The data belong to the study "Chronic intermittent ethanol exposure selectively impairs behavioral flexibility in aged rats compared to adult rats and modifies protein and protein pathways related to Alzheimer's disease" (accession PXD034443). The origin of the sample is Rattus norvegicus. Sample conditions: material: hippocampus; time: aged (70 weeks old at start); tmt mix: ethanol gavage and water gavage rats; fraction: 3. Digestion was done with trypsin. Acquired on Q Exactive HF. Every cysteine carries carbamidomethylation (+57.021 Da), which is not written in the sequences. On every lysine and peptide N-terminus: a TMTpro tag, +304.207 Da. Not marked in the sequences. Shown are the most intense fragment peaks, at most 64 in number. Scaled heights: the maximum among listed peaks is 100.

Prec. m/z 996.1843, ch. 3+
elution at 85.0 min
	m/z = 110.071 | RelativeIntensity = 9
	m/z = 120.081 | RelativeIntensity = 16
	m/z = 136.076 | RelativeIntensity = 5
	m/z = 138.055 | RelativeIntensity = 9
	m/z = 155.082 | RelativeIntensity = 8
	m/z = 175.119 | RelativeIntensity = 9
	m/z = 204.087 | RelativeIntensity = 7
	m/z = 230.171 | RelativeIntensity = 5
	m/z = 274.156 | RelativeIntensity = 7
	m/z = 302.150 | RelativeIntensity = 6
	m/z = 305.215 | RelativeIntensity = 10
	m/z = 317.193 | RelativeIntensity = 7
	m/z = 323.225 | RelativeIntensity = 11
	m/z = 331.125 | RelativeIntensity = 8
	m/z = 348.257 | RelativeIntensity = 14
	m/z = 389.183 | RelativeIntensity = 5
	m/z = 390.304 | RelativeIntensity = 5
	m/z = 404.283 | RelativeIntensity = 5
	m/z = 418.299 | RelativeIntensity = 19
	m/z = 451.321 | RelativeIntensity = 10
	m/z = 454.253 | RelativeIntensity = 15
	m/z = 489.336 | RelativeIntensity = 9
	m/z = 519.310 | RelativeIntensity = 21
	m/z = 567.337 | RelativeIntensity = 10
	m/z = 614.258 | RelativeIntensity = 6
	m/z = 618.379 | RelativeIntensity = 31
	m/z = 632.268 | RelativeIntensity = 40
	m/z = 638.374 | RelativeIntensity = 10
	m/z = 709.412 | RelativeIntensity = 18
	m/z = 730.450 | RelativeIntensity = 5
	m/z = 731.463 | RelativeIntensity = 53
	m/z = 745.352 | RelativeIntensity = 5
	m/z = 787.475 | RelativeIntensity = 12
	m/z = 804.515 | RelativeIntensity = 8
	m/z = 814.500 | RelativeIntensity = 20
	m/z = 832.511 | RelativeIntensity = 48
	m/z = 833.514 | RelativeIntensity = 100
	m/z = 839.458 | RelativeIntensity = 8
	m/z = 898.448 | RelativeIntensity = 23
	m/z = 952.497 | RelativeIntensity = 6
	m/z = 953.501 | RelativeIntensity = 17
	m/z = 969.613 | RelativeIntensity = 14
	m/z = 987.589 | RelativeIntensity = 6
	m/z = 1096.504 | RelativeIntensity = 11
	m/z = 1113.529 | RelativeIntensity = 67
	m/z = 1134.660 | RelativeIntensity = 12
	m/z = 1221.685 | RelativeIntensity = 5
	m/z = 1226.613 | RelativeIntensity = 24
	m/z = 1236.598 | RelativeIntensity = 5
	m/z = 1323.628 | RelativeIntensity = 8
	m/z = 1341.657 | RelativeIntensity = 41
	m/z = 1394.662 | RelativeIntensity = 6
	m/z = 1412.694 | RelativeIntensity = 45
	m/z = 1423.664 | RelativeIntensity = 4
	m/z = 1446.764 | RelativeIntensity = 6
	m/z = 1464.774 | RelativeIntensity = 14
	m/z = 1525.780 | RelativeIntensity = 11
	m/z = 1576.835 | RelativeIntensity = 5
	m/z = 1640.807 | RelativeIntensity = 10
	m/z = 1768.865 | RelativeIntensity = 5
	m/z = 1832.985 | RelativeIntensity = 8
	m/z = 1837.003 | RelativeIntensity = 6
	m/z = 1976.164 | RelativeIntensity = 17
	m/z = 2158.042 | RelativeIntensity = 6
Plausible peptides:
* LAELTPGFSGADIANICNEAALHAAR [0.99]
Modified residues: only the fixed ones; Elemental formula: C123[13C]7H209N35[15N]2O41S; Error: +0.3 ppm; Protein: Mitochondrial inner membrane m-AAA protease component paraplegin (Spg7, Q7TT47); Residues: 509-534
Fragment assignments:
m/z 731.46: b4
m/z 832.51: b5
m/z 618.38: b3
m/z 814.50: b5-H2O
m/z 418.30: b1
m/z 709.41: y7
m/z 120.08: immonium F
m/z 454.25: y4
m/z 638.37: y6
m/z 567.34: y5
m/z 305.22: cleaved tag
m/z 175.12: y1
m/z 110.07: immonium H
m/z 489.34: b2
m/z 804.52: a5
m/z 331.13: internal SGAD
m/z 317.19: y3
m/z 302.15: internal PGF
m/z 952.50: y9
m/z 389.18: internal PGFS
m/z 390.30: a1